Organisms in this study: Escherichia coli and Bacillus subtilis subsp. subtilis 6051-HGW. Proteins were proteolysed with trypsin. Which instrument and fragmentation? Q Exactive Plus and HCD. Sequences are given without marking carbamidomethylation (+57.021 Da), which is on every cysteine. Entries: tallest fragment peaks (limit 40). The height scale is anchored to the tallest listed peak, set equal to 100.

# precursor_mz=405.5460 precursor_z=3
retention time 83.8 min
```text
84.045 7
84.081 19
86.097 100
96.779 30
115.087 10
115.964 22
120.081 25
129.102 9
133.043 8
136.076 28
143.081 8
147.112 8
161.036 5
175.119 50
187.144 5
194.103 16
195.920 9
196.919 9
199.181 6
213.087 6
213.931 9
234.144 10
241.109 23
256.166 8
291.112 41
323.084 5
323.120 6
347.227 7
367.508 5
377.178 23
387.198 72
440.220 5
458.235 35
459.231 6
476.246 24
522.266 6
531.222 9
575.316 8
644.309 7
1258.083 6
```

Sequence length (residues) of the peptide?
Number of residues: 11.

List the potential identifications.
1. AALIDCLAPDR, probability 99%

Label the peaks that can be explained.
imm. L/I	86.097
y3	387.198
y1	175.119
y4	458.235
y3^2	194.103
a2	115.087
b3	256.166
imm. C(cam)	133.043
b2	143.081
b6	644.309
internal PD	213.087
y4-18	440.220

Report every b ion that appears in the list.
b2, b3 and b6.